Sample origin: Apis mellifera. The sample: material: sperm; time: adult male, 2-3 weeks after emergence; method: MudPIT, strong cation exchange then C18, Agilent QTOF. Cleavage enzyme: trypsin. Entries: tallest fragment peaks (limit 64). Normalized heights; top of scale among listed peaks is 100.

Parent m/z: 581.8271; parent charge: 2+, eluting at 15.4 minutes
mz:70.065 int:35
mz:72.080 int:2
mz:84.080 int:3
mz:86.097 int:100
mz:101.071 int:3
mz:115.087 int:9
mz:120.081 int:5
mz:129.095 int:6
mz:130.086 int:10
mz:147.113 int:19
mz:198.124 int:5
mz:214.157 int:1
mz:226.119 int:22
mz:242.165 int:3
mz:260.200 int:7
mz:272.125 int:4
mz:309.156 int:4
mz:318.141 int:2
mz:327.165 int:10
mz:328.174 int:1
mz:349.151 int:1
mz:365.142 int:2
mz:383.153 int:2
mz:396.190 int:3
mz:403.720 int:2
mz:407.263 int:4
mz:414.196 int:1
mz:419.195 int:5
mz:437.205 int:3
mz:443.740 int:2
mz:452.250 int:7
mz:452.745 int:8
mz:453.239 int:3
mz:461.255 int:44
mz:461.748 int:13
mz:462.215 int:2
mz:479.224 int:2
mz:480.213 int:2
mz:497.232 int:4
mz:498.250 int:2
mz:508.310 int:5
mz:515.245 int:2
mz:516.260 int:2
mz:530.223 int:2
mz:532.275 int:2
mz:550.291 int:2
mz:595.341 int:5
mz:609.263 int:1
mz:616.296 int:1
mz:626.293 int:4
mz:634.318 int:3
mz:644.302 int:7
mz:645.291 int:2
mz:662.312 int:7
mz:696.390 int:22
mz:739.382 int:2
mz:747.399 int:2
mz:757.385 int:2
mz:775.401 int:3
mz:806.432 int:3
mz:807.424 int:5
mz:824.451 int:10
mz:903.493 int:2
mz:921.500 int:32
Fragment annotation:
147.113,y1 +K
260.200,y2 +I
407.263,y3 +F
508.310,y4 +T
595.341,y5 +S
696.390,y6 +T
824.451,y7 +Q
921.500,y8 +P
461.255,y8++
130.086,y1-NH3
806.432,y7-H2O
807.424,y7-NH3
403.720,y7-H2O++
452.250,y8-H2O++
452.745,y8-NH3++
550.291,b6-H2O
101.071,a2
214.157,a3
198.124,internal PQ-CO
226.119,internal PQ
309.156,internal PQT-H2O
327.165,internal PQT
414.196,internal PQTS
437.205,internal TSTF
515.245,internal PQTST
662.312,internal PQTSTF
70.065,immonium P
84.080,immonium K-NH3
86.097,immonium L/I
120.081,immonium F
328.174,internal PQT 13C
453.239,y8-NH3++ 13C
Suggested sequence: AGIPQTSTFIK [high]
Theoretical neutral mass: 1161.6394 Da; Mass error: +0.2 ppm; Intensity explained: 80%; Bond coverage: 8 of 10; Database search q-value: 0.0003; Protein match: glyceraldehyde-3-phosphate dehydrogenase (phosphorylating) (413924, A0A7M7GYR6); Protein's organism: Apis mellifera; Stretches of unproven order: A1-I3